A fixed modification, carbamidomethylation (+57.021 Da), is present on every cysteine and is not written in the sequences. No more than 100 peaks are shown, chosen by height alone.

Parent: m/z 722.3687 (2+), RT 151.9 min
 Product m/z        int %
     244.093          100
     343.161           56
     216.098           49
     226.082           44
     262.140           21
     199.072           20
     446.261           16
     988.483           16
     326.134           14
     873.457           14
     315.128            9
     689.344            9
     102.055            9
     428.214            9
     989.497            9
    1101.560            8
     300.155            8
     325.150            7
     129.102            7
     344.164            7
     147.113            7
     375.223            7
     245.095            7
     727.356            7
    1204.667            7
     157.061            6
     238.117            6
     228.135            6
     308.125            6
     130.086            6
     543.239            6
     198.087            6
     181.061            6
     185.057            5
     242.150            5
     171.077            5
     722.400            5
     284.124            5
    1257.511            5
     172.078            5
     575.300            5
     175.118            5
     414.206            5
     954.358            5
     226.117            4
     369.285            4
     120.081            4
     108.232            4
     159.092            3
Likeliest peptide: NEVIDALNEAIDK
Chance of being right: 99%
PTMs: none
Calculated monoisotopic mass: 1442.7253 Da
Bonds covered: 10 of 12
From protein: DNA ligase 4 (LIG4, P49917)
Protein positions: 412-424
Stretches of unproven order: N1-E2, A6-L7
What each peak is: E immonium = 102.055, y1-H2O+ = 129.102, y1-NH3+ = 130.086, y1+ = 147.113, a2+ = 216.098, b2-H2O+ = 226.082, internal LN = 228.135, b2+ = 244.093, b2+ M+1 = 245.095, y2+ = 262.140, internal IDA = 300.155, internal NEA = 315.128, b3-H2O+ = 325.150, b3-NH3+ = 326.134, b3+ = 343.161, b3+ M+1 = 344.164, y3+ = 375.223, internal ALNE = 428.214, y4+ = 446.261, y5+ = 575.300, y6+ = 689.344, y8+ = 873.457, y9+ = 988.483

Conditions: The sample comes from Homo sapiens. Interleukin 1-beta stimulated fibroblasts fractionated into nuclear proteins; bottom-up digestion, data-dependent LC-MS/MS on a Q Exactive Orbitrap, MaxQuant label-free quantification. Sample details: material: fibroblast cells; treatment: interleukin 1-beta; extract: nuclear protein fraction; method: data-dependent LC-MS/MS, Q Exactive, label-free. Peptides were produced with trypsin as the protease. Ion dissociation was performed by HCD.